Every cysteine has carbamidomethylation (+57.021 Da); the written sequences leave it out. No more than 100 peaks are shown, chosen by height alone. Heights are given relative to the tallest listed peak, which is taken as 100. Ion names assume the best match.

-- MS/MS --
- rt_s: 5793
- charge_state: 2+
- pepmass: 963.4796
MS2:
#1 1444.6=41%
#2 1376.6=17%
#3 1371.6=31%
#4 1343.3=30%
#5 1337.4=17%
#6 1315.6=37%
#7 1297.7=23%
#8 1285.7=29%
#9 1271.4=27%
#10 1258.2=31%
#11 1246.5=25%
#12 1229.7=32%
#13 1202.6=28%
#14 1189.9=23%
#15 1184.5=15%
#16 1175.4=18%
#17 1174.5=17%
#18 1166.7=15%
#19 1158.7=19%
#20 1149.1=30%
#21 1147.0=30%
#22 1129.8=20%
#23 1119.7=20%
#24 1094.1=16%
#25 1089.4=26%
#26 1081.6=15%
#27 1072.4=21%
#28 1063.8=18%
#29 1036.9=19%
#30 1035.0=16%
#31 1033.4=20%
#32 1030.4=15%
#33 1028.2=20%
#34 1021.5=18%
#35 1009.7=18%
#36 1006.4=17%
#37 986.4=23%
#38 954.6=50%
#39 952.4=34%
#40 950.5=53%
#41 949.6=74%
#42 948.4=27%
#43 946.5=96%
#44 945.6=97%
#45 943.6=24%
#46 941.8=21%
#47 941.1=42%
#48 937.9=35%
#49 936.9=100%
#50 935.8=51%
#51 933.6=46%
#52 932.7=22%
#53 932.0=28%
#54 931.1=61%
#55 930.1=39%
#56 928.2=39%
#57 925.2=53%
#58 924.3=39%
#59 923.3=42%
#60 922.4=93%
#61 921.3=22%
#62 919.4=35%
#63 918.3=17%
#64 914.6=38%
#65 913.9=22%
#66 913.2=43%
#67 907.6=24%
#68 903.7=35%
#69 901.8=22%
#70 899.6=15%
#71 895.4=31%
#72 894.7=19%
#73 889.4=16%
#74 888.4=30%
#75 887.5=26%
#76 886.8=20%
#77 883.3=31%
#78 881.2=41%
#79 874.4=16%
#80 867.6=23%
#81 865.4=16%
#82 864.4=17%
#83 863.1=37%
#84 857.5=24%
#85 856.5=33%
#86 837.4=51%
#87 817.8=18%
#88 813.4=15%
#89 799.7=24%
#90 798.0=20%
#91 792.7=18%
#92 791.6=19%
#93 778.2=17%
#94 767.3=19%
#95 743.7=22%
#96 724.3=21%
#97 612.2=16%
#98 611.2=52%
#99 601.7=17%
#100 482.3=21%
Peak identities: 482.3 is y4, 611.2 is y5 +E, 724.3 is y6 +L, 837.4 is y7 +L, 950.5 is y8 +I, 1081.6 is y9 +M, 856.5 is y15^2, 1089.4 is b10, 1202.6 is b11 +L, 1315.6 is b12 +L, 1444.6 is b13 +E, 1184.5 is b11-H2O, 1297.7 is b12-H2O, 948.4 is a9, 954.6 is parent-H2O^2, 612.2 is y5 13C
Proposed peptide: DVLDEATTMILLESYGR
Confidence in the match: near certain
Other possibilities: none
Modified residues: none; Molecular formula: C83H136N20O30S; Intensity explained: 17%; Cleavages seen: 7 of 16; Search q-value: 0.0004; Precursor neutral mass: 1924.945 Da

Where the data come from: Protease for the digest: trypsin. Spectra were acquired by CID fragmentation. Fragment m/z values are accurate only to about 0.5.